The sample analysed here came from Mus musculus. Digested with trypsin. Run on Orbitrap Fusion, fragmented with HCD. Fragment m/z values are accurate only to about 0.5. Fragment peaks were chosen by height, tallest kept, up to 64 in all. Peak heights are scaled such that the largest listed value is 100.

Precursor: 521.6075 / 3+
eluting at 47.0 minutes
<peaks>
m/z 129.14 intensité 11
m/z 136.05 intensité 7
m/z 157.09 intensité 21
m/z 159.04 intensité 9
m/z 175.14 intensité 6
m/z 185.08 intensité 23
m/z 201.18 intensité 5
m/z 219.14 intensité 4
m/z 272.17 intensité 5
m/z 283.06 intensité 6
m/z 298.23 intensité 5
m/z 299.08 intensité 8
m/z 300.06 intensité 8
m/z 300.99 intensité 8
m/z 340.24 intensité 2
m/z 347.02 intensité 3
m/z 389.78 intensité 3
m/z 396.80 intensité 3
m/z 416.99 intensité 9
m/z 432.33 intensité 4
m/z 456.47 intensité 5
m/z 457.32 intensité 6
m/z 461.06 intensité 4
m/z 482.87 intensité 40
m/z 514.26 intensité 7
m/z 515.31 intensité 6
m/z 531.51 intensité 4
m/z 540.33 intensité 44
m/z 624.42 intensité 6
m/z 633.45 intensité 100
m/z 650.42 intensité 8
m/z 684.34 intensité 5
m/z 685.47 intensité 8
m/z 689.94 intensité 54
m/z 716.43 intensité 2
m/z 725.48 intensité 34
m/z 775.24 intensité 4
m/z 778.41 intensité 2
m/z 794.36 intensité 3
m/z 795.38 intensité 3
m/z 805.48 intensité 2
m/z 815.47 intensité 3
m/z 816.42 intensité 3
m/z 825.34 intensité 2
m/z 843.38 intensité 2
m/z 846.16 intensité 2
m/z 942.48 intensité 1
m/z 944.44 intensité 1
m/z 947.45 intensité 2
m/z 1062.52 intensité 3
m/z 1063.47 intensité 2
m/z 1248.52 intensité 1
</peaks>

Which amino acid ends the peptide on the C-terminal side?
R = arginine.

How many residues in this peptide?
13 residues long.

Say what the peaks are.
[(157.09, "a2 or y1-H2O"), (159.04, "Imm-W"), (175.14, "y1"), (185.08, "b2"), (298.23, "b3"), (396.80, "y6++"), (416.99, "y10-NH3+++ or y10-H2O+++"), (432.33, "y7++"), (482.87, "y8++"), (540.33, "y9++"), (624.42, "y10-H2O++"), (633.45, "y10++"), (689.94, "y11++"), (716.43, "y12-H2O++"), (725.48, "y12++"), (1062.52, "y9-NH3"), (1063.47, "y9-NH3 isotope")]

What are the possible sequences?
1. LAIWDTAGQERFR	99%